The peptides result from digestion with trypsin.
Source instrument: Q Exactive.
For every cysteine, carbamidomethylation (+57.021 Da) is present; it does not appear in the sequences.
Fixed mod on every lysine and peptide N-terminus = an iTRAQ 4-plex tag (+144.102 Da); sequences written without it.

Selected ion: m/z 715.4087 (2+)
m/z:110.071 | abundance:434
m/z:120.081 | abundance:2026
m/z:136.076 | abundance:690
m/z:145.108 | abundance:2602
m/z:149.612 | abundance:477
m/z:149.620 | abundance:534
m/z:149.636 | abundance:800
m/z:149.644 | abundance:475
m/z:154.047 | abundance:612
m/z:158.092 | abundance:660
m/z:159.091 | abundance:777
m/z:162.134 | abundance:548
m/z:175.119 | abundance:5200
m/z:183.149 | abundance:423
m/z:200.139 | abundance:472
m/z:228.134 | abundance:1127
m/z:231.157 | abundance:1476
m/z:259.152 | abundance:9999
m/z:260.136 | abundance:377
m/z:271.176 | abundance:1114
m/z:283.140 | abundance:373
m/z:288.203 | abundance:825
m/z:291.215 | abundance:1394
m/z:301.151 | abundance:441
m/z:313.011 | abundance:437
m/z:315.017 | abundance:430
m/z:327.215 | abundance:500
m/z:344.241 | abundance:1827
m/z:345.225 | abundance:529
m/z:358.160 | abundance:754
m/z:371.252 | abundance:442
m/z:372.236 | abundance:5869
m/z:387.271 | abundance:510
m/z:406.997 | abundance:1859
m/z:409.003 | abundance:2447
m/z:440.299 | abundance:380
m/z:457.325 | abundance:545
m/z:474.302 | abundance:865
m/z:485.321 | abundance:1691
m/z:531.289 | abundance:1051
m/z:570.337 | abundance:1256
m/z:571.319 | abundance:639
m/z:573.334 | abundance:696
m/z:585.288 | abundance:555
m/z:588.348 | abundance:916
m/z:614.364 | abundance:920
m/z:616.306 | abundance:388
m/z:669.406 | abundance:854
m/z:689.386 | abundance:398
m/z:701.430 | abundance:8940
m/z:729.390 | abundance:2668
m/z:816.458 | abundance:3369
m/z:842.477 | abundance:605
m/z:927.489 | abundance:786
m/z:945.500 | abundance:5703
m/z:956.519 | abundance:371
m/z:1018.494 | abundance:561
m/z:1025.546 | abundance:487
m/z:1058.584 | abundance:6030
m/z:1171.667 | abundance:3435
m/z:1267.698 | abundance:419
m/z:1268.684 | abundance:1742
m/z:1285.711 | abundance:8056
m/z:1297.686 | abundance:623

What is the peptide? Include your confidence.
1. NIIEDLNSVIR (high)

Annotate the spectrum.
175.12 [y1] | 288.20 [y2] | 387.27 [y3] | 474.30 [y4] | 588.35 [y5] | 701.43 [y6] | 816.46 [y7] | 945.50 [y8] | 1058.58 [y9] | 1171.67 [y10] | 259.15 [b1] | 372.24 [b2] | 485.32 [b3] | 614.36 [b4] | 729.39 [b5] | 842.48 [b6] | 956.52 [b7] | 158.09 [y1-17] | 271.18 [y2-17] | 570.34 [y5-18] | 571.32 [y5-17] | 927.49 [y8-18] | 1025.55 [b8-18] | 231.16 [a1] | 344.24 [a2] | 457.33 [a3] | 200.14 [internal LN-28] | 228.13 [internal LN] | 283.14 [internal NSV-18] | 301.15 [internal NSV] | 358.16 [internal IED] | 145.11 [whole tag]

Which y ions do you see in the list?
y1, y2, y3, y4, y5, y6, y7, y8, y9 and y10.

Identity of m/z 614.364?
The ion b4 accounts for m/z 614.364: the first 4 residues (NIIE), charge 1+.

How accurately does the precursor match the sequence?
Calculated m/z 715.4102 implies an error of -2.1 ppm.

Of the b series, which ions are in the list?
b1, b2, b3, b4, b5, b6 and b7.